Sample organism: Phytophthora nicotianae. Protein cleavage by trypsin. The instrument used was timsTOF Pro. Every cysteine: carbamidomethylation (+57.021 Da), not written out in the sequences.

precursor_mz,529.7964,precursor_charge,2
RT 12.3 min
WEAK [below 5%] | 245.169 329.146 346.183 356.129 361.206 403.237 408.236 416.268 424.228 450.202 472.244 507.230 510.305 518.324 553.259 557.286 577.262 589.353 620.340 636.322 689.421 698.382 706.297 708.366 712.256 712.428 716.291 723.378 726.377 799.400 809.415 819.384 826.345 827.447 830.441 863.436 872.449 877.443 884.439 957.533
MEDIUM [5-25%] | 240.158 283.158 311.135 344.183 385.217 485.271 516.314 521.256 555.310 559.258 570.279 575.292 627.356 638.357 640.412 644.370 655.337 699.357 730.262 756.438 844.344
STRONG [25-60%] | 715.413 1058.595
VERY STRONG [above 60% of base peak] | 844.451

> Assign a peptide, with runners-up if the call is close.
#1 TLEAQLQQK [99%]

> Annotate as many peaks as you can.
311.135: internal-EAQ-H2O
329.146: internal-EAQ
344.183: b3
385.217: y3-H2O
403.237: y3
516.314: y4
627.356: y5-NH3
638.357: b6-H2O
644.370: y5
698.382: y6-NH3
715.413: y6
844.451: y7
957.533: y8

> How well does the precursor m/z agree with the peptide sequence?
The error is +1.4 ppm relative to the theoretical m/z of 529.7957.

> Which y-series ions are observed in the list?
y3, y4, y5, y6, y7 and y8.